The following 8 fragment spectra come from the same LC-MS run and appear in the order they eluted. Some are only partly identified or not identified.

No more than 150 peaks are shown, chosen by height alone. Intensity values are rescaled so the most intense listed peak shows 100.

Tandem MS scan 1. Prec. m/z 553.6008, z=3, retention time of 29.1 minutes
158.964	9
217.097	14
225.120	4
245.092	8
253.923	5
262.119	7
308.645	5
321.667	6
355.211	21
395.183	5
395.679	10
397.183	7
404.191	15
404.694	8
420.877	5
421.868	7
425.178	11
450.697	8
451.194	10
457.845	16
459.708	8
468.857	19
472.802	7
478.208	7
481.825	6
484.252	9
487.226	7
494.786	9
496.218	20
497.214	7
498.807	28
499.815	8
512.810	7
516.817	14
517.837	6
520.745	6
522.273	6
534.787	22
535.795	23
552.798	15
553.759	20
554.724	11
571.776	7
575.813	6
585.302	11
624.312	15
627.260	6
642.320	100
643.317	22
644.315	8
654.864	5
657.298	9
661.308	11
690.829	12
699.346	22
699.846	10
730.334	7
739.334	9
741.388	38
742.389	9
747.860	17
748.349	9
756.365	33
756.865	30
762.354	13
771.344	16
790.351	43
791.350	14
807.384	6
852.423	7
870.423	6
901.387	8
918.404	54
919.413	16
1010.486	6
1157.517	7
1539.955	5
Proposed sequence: FNNREEQVGTEHAK
P(correct): 99%
Mods: none; Residues the ladder does not order: N3-E5, H12-K14
Ions assigned:
245.092: b2-NH3+
262.119: b2+
321.667: y6++
355.211: y3+
395.679: b6++
425.178: int GTEH
450.697: b7-H2O++
451.194: b7-NH3++
459.708: b7++
484.252: y4+
585.302: y5+
624.312: y6-H2O+
642.320: y6+
661.308: b5+
690.829: y12-NH3++
699.346: y12++
699.846: y12++ isotope
741.388: y7+
742.389: y7+ isotope
747.860: y13-NH3++
756.365: y13++
756.865: y13++ isotope
762.354: a6+
790.351: b6+
791.350: b6+ isotope
852.423: y8-NH3+
901.387: b7-NH3+
918.404: b7+
919.413: b7+ isotope

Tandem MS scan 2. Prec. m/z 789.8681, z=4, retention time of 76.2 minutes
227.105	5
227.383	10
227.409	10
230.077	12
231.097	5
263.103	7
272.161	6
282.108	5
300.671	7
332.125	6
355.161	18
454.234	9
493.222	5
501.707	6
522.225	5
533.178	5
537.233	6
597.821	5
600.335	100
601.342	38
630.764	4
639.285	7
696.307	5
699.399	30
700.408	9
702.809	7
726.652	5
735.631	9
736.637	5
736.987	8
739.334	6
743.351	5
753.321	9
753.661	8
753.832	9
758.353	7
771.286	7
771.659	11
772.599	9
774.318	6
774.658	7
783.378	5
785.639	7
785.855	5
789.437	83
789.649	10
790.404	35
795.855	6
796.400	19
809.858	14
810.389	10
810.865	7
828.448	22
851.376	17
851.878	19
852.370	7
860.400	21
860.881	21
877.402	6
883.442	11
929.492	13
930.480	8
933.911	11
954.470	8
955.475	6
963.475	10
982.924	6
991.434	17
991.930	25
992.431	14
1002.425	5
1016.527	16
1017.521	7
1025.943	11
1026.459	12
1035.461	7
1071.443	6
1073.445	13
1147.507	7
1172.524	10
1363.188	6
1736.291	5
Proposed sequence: DNSTDEKTKENGGEITFDSASTEVPEQVK via the M+1 peak
P(correct): 90%
Mods: none; Residues the ladder does not order: D1-N2, S3-D5, E6-E14, T16-F17, S19-A20, P25-K29
Ions assigned:
230.077: b2+
231.097: int TE
263.103: int FD
300.671: y5++
355.161: int PEQ
533.178: b5+
600.335: y5+
601.342: y5+ isotope
699.399: y6+
700.408: y6+ isotope
753.321: b14++
809.858: b15++
828.448: y7+
851.376: b16-H2O++
851.878: b16-H2O++ isotope
929.492: y8+
933.911: b17++
982.924: b18-NH3++
991.434: b18++
991.930: b18++ isotope
992.431: b18++ 2nd isotope
1002.425: b9-NH3+
1016.527: y9+
1017.521: y9+ isotope
1025.943: b19-H2O++

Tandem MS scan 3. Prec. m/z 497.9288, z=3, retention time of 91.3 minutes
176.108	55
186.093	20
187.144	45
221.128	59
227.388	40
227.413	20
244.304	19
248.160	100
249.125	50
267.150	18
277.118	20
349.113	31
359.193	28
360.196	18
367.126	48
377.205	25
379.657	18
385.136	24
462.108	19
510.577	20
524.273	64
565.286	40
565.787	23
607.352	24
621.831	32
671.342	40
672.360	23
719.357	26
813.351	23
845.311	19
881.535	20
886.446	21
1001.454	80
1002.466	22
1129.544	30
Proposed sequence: FTLKDNTFFETK via the M+1 peak
P(correct): 90%
Mods: none; Residues the ladder does not order: N6-T7, T11-K12
Ions assigned:
221.128: a2+
248.160: y2+
249.125: b2+
277.118: int FE
359.193: y3-H2O+
377.205: y3+
524.273: y4+
565.286: y9++
565.787: y9++ isotope
621.831: y10++
671.342: y5+
672.360: y11++
886.446: y7+
1001.454: y8+
1002.466: y8+ isotope
1129.544: y9+

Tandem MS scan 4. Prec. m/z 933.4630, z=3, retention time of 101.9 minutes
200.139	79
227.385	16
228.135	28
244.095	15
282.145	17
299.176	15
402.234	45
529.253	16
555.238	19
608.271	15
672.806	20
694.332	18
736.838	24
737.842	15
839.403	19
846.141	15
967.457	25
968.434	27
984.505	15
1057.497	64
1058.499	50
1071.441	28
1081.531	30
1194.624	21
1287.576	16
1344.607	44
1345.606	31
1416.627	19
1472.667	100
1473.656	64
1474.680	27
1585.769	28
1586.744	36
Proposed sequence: QVAGDTANVELLIGAGTEPHEYEPSAK via the M+2 peak
P(correct): 90%
Mods: none; Residues the ladder does not order: Q1-V2, G4-L12, G14-A15, T17-E18, P19-E23, P24-K27
Ions assigned:
200.139: a2+
228.135: b2+
244.095: int AGD
282.145: b3-NH3+
299.176: b3+
402.234: y4+
529.253: y9++
555.238: b6-NH3+
672.806: y12++
736.838: y14++
967.457: b10-H2O+
968.434: b10-NH3+
1057.497: y9+
1058.499: y9+ isotope
1081.531: b11-NH3+
1287.576: y11+
1344.607: y12+
1345.606: y12+ isotope
1472.667: y14+
1585.769: y15+

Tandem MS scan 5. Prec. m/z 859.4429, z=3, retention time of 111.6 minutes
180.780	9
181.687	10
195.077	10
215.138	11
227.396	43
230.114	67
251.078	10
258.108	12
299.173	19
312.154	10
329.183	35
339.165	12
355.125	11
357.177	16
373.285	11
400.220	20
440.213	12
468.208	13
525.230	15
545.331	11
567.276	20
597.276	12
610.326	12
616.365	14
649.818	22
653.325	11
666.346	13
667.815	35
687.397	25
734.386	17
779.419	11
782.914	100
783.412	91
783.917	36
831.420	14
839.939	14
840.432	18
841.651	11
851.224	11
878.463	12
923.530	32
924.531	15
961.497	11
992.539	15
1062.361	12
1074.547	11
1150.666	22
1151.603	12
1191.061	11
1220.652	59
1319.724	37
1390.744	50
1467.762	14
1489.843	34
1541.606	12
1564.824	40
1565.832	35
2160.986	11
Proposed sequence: VAQENIELNPGMENIHVAAGDLLK via the M+1 peak
P(correct): 80%
Alternatives: VAQENIELN(+0.98)PGMENIHVAAGDLLK, 5%; anything else, 15%
Ions assigned (first sequence):
299.173: b3+
339.165: int ENI-H2O
357.177: int ENI
373.285: y3+
525.230: b5-NH3+
545.331: y5+
616.365: y6+
687.397: y7+
734.386: y14++
782.914: y15++
783.412: y15++ isotope
783.917: y15++ 2nd isotope
831.420: y16-NH3++
839.939: y16++
923.530: y9+
924.531: y9+ isotope
1074.547: y20++
1150.666: y11+
1467.762: y14+
1564.824: y15+
1565.832: y15+ isotope

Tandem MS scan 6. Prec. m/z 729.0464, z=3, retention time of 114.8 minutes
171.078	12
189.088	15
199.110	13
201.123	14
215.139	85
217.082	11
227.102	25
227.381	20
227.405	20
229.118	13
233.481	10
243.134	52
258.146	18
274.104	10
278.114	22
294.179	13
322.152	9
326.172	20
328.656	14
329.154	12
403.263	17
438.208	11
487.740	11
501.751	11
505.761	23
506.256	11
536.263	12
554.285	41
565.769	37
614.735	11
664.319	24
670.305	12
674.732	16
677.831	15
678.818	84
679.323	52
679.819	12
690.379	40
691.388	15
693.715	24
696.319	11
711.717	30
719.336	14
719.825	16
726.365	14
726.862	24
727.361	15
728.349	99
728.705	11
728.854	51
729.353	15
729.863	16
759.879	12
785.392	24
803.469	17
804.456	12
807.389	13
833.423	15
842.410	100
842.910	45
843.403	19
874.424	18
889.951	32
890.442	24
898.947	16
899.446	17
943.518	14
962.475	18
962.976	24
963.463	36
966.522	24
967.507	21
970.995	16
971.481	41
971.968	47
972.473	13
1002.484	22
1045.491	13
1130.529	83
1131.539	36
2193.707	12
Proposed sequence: VGAEHTHAAQQPEVLDISGLI
P(correct): 85%
Alternatives: anything else, 15%
Mods: none; Residues the ladder does not order: V1-A9, P12-E13, V14-D16, S18-G19
Ions assigned:
258.146: int ISG
326.172: int PEV
501.751: b10++
554.285: int PEVLD
565.769: b11++
670.305: b13-NH3++
678.818: b13++
679.323: b13++ isotope
679.819: b13++ 2nd isotope
719.336: b14-H2O++
842.410: b16++
842.910: b16++ isotope
874.424: b9+
889.951: b17-H2O++
890.442: b17-NH3++
898.947: b17++
899.446: b17++ isotope
962.475: b19-NH3++
962.976: b19-NH3++ isotope
970.995: b19++
1002.484: b10+
1130.529: b11+
1131.539: b11+ isotope

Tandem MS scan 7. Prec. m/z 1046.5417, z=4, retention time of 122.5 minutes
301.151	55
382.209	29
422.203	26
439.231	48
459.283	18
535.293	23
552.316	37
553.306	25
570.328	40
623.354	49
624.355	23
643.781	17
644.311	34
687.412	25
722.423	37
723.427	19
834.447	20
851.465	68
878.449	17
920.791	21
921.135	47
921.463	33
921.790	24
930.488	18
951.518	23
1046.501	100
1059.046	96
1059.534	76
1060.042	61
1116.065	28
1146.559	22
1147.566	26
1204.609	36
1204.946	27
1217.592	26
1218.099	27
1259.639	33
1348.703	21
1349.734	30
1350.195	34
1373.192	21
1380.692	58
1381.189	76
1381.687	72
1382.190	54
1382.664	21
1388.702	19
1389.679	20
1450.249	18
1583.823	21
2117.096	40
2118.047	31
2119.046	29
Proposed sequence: SVNVGLPGNLLQVEPTQGM(+15.99)IPVTSDTKEITDQDVENVVK via the M+3 peak
P(correct): 85%
Alternatives: anything else, 15%
Mods: oxidation on M19; Residues the ladder does not order: S1-N3, V4-L6, P7-L10, L11-E14, P15-Q17, G18-I20, P21-K27, T30-D31, Q32-D33, V34-K39
Ions assigned:
301.151: b3+
382.209: b4-H2O+
439.231: b5-H2O+
552.316: b6-H2O+
553.306: b6-NH3+
570.328: b6+
623.354: int PGNLLQ
624.355: int PGNLLQ isotope
644.311: int PTQGM(+15.99)I
687.412: y6+
920.791: y25+++
930.488: y8+
951.518: b10+
1059.046: y19++
1146.559: y10+
1147.566: y10+ isotope
1217.592: y22++
1218.099: y22++ isotope
1259.639: y11+
1380.692: y25++
1381.189: y25++ isotope
1381.687: y25++ 2nd isotope
1382.190: y25++ 3rd isotope
1388.702: y12+
2117.096: y19+

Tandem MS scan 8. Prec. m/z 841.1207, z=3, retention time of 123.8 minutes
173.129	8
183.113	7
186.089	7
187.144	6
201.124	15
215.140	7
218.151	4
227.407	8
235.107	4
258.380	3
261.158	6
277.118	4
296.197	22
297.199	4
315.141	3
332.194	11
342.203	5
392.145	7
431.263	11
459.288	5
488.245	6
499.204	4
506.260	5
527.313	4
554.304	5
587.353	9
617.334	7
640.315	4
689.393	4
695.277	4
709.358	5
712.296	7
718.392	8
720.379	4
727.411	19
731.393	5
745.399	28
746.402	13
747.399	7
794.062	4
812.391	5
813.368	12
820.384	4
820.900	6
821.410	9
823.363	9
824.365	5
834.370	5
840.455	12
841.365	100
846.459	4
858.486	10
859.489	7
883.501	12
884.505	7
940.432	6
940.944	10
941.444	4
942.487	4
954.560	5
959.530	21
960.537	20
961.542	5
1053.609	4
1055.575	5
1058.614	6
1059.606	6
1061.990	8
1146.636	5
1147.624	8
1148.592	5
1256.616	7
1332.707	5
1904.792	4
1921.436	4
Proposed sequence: VTIIDVKDYVGQ(+0.98)EVTIGAWVANK via the M+2 peak
P(correct): 90%
Mods: deamidation on Q12; Residues the ladder does not order: V1-T2, I3-V10, G11-Q12, G17-A18, N22-K23
Ions assigned:
173.129: a2+
183.113: b2-H2O+
201.124: b2+
261.158: y2+
296.197: b3-H2O+
297.199: b3-H2O+ isotope
332.194: y3+
342.203: int IID
431.263: y4+
506.260: int VKDY
617.334: y5+
731.393: b13++
745.399: y7+
746.402: y7+ isotope
747.399: y7+ 2nd isotope
840.455: precursor+++
858.486: y8+
859.489: y8+ isotope
959.530: y9+
960.537: y9+ isotope
961.542: y9+ 2nd isotope
1058.614: y10+
1146.636: b10+
1332.707: b12+

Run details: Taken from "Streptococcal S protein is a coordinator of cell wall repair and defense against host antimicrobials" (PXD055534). Species of origin: Streptococcus pneumoniae D39. The study examines how the conserved streptococcal S protein (Ess) coordinates cell wall repair and modification in Streptococcus pneumoniae. Proteins interacting with the S protein were identified by GFP-Trap pull-down of a GFP-Ess fusion strain compared with a strain expressing GFP alone as a negative control, followed by LC-MS/MS. Cells grown in C+Y to OD600 0.2, detergent lysis and sonication, GFP-Trap pull-down; on-bead miST digestion (deoxycholate, chloroacetamide, Trypsin/LysC), SCX desalting; LC-MS/MS on Orbitrap Exploris 480. Experimental condition: strain: D39; material: cell lysate; medium: C+Y medium; time: exponential phase (OD600 0.2); extract: GFP-Trap pull-down. The proteins were cleaved with trypsin. Instrument for these spectra: Orbitrap Exploris 480.